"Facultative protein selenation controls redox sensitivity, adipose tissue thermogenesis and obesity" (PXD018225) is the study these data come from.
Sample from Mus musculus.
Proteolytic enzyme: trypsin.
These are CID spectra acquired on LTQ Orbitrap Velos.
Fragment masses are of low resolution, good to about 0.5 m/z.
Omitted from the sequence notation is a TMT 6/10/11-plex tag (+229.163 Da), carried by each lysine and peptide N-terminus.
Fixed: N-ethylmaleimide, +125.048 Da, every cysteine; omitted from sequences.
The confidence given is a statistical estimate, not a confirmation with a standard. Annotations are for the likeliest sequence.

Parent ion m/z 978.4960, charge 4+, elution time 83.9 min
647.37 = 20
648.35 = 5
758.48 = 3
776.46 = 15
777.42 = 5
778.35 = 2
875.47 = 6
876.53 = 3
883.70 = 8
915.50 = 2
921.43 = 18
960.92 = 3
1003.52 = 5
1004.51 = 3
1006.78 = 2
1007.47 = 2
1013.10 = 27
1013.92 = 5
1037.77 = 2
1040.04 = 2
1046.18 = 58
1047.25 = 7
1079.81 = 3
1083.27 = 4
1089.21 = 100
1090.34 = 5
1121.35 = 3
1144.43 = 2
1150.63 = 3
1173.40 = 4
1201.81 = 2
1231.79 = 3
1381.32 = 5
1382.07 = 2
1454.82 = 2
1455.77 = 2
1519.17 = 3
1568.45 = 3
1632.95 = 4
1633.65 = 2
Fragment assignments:
647.37	y4
648.35	y4 isotope
758.48	y5-H2O
776.46	y5
777.42	y5 isotope
875.47	y6
876.53	y6 isotope
921.43	b23(3+)
1003.52	y7
1004.51	y7 isotope
1013.10	b25(3+)
1046.18	b26(3+)
1089.21	b27(3+)
1150.63	y8
1231.79	b20(2+)
1381.32	b23(2+)
1454.82	b24(2+)
1519.17	b25(2+)
1568.45	b26(2+)
ID: DNGFVHIHTPVLTSNDCEGAGELFQVEPSSK
Posterior probability: 90%
Elemental formula: C166[13C]8H266N42[15N]2O56S
Share of listed intensity explained: 81%
Cleavages seen: 6 of 30
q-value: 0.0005
Organism: Mus musculus
Precursor neutral mass: 3909.955 Da